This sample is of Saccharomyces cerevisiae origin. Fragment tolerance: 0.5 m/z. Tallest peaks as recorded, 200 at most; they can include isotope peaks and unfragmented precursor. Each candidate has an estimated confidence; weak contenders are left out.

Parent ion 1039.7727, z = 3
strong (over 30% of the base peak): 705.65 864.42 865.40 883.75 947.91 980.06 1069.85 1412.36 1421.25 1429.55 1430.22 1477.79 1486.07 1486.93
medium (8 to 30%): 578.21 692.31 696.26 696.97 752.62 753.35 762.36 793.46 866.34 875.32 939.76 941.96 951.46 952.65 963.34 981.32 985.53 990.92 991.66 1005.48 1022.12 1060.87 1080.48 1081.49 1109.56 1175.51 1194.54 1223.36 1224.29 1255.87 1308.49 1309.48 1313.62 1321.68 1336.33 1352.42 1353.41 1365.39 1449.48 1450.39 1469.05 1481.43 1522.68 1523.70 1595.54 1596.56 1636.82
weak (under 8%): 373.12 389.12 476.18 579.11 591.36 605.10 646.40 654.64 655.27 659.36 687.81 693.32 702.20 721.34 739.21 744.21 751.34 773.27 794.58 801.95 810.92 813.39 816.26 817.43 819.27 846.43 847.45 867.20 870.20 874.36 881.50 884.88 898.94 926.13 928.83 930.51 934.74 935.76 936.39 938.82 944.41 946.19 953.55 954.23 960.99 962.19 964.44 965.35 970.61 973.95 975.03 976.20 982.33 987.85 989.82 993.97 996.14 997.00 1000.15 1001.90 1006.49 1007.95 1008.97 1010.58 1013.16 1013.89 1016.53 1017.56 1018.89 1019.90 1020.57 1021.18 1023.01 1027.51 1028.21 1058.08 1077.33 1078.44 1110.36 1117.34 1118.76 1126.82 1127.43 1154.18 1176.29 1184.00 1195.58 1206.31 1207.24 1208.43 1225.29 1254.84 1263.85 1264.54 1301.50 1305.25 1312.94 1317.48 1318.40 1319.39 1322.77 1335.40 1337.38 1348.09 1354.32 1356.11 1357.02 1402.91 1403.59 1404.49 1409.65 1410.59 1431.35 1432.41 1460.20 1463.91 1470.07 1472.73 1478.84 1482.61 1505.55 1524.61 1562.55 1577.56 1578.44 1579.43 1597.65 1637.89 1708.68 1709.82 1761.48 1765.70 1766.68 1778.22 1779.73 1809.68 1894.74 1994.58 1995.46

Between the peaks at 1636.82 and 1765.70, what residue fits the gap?
Taking the difference yields 128.88, in agreement with glutamate (E), residue mass 129.04.

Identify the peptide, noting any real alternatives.
(+229.16)-NSFNTASENNTLNEENENDC(+57.02)DSEIQ
Match confidence: high
Alternatives: none found

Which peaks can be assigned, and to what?
389.12: y(3) | 476.18: y(4) | 578.21: b(3) | 579.11: b(3) iso1 | 692.31: b(4) | 693.32: b(4) iso1 | 751.34: y(6) | 753.35: b(12)-H2O^2 or b(12)-NH3^2 | 762.36: b(12)^2 | 793.46: b(5) | 794.58: b(5) iso1 | 846.43: b(6)-H2O | 864.42: b(6) | 865.40: b(6) iso1 | 883.75: b(14)^2 | 947.91: b(15)^2 | 951.46: b(7) | 963.34: y(8)-NH3 | 964.44: y(8)-NH3 iso1 | 1069.85: b(17)^2 | 1080.48: b(8) | 1081.49: b(8) iso1 | 1194.54: b(9) | 1195.58: b(9) iso1 | 1223.36: y(10) | 1224.29: y(10) iso1 | 1308.49: b(10) | 1309.48: b(10) iso1 | 1321.68: b(21)^2 | 1352.42: y(11) | 1353.41: y(11) iso1 | 1365.39: b(22)^2 | 1409.65: b(11) | 1410.59: b(11) iso1 | 1429.55: b(23)^2 | 1481.43: y(12) | 1482.61: y(12) iso1 | 1486.07: b(24)^2 | 1522.68: b(12) | 1523.70: b(12) iso1 | 1595.54: y(13) | 1596.56: y(13) iso1 | 1636.82: b(13) | 1637.89: b(13) iso1 | 1708.68: y(14) | 1709.82: y(14) iso1 | 1765.70: b(14) | 1766.68: b(14) iso1 | 1809.68: y(15) | 1894.74: b(15)

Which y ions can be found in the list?
y3, y4, y6, y10, y11, y12, y13, y14 and y15.

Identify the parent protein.
Serine/threonine-protein phosphatase 2A 56 kDa regulatory subunit delta isoform (RTS1, P38903), residues 733 to 757.

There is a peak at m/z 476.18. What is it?
m/z 476.18 is identified as y(4), representing the last 4 residues (SEIQ), charge 1+.